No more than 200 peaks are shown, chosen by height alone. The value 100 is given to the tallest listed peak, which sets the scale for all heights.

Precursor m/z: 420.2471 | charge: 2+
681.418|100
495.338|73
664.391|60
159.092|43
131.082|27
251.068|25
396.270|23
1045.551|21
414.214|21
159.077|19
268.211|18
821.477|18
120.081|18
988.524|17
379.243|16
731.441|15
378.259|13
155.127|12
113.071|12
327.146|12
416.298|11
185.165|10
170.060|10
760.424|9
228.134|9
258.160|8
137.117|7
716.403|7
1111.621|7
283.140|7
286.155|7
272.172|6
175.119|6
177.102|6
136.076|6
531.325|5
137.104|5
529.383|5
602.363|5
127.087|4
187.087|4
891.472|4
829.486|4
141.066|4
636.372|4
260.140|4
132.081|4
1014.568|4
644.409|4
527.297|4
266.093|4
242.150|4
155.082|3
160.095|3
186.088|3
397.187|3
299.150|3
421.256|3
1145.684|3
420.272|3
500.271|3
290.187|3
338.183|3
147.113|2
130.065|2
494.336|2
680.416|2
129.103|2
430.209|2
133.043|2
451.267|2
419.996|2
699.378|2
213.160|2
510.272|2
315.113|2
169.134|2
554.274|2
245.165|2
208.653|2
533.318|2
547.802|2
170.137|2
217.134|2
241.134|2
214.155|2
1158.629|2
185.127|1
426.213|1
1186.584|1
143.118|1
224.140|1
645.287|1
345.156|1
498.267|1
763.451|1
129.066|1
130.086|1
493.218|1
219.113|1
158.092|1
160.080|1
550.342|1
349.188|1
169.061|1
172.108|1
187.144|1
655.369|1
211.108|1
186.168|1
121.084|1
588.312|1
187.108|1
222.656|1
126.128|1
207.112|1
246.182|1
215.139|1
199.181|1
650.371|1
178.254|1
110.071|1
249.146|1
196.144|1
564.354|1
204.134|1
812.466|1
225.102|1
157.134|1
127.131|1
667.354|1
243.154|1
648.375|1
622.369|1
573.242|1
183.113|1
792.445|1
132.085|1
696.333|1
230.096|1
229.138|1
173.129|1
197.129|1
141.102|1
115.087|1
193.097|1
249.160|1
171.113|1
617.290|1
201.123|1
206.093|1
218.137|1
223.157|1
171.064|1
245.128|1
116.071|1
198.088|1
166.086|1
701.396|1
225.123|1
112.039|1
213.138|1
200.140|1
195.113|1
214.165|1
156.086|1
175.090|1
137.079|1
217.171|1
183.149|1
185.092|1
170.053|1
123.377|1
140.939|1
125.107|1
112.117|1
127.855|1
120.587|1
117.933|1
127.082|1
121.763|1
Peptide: GTWVQLK(+8) [confident]
Modified residues: a heavy SILAC label on K7
Chemical formula: C33[13C]6H62N8[15N]2O10
Theoretical neutral mass: 838.4792 Da
Precursor mass error: +0.5 ppm
Bonds covered: 5 of 6
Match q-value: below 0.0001
From protein: Large ribosomal subunit protein eL21 (RPL21, P46778)
Neutral mass: 838.480 Da
Fragment annotation: 131.082 is a2 | 132.085 is a2 isotope | 137.117 is y1-H2O | 141.066 is b2-H2O | 155.127 is y1 | 159.077 is b2 | 159.092 is imm(W) | 160.080 is b2 isotope | 160.095 is imm(W) isotope | 200.140 is internal VQ-CO | 214.155 is internal QL-CO | 228.134 is internal VQ | 229.138 is internal VQ isotope | 242.150 is internal QL | 243.154 is internal QL isotope | 258.160 is internal WV-CO | 268.211 is y2 | 286.155 is internal WV | 327.146 is b3-H2O | 345.156 is b3 | 378.259 is y3-H2O | 379.243 is y3-NH3 | 396.270 is y3 | 414.214 is internal WVQ | 426.213 is b4-H2O | 495.338 is y4 | 527.297 is internal WVQL | 554.274 is b5-H2O | 664.391 is y5-NH3 | 667.354 is b6-H2O | 681.418 is y5

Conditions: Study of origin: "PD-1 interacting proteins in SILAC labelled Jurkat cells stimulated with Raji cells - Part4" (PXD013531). This one is from Homo sapiens. Sample details: strain: Jurkat T cells with heavy-labelled Raji B cells; material: PD-1-OST affinity-purified complexes from cell lysate; extract: Strep-Tactin affinity purification. Proteins were cut into peptides with trypsin. MS/MS acquired on Orbitrap Fusion Lumos. Peaks come from MaxQuant's processed lists, in which most multiply charged fragments are given as 1+.